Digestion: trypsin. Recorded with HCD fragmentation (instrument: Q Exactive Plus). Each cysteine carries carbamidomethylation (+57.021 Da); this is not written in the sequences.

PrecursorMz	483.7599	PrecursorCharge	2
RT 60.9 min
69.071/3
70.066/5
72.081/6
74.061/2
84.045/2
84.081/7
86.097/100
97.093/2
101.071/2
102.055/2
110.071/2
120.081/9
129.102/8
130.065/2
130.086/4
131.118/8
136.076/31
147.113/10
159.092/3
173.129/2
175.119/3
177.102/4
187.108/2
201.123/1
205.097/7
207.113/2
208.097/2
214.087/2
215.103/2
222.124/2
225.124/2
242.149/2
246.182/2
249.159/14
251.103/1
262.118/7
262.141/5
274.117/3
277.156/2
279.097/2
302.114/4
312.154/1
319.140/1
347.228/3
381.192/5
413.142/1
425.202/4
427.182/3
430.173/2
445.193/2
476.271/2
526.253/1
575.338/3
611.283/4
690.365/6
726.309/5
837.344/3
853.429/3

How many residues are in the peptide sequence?
Residue count: 8.

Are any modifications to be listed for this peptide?
None.

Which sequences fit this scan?
LYDVETVK (confidence 0.99)

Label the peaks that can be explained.
147.113 (y1); 246.182 (y2); 347.228 (y3); 476.271 (y4); 575.338 (y5); 690.365 (y6); 853.429 (y7); 277.156 (b2); 129.102 (y1-H2O); 130.086 (y1-NH3); 249.159 (a2); 173.129 (int(TV-CO)); 187.108 (int(DV-CO)); 201.123 (int(TV)); 215.103 (int(DV)); 251.103 (int(YD-CO)); 279.097 (int(YD)); 445.193 (int(DVET)); 72.081 (immonium V); 74.061 (immonium T); 84.045 (immonium E-H2O); 84.081 (immonium K-NH3); 86.097 (immonium L/I); 102.055 (immonium E); 136.076 (immonium Y)

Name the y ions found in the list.
y1, y2, y3, y4, y5, y6 and y7.

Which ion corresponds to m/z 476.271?
Ion: y4. m/z: 476.271. Corresponds to the last 4 residues (ETVK), charge 1+.